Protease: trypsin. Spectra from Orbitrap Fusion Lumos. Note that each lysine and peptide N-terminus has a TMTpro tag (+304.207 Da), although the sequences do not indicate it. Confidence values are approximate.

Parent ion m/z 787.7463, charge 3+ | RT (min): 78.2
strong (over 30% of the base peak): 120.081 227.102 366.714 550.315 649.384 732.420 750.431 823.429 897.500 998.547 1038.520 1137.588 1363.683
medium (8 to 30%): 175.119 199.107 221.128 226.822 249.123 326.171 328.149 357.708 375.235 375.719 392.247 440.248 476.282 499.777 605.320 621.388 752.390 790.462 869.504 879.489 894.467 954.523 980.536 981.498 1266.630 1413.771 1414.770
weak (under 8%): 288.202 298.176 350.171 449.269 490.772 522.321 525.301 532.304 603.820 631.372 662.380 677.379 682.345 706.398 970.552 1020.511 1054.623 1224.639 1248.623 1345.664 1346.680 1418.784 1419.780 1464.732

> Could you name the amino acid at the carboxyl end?
R, arginine.

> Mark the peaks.
120.081 → Imm-F
175.119 → y1+
199.107 → TP internal
221.128 → TF-CO internal
227.102 → PE internal
249.123 → TF internal
288.202 → y2+
326.171 → PEV internal
328.149 → TPE internal
350.171 → TFT internal
375.235 → y3+
392.247 → b1+
449.269 → b2+
476.282 → y4+
522.321 → a3+
532.304 → b3-H2O+
550.315 → b3+
605.320 → y5+
621.388 → a4+
631.372 → b4-H2O+
649.384 → b4+
682.345 → y13++
732.420 → b5-H2O+
750.431 → b5+
752.390 → y6+
823.429 → y7+
869.504 → a6+
879.489 → b6-H2O+
894.467 → y8+
897.500 → b6+
970.552 → a7+
980.536 → b7-H2O+
981.498 → y9+
998.547 → b7+
1020.511 → y10-H2O+
1038.520 → y10+
1137.588 → y11+
1224.639 → b9+
1248.623 → y12-H2O+
1266.630 → y12+
1345.664 → y13-H2O+
1363.683 → y13+
1464.732 → y14+

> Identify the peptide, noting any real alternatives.
  SGTVTFTPEVGSAAFETSLR	0.99

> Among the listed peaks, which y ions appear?
y1, y2, y3, y4, y5, y6, y7, y8, y9, y10, y11, y12, y13 and y14.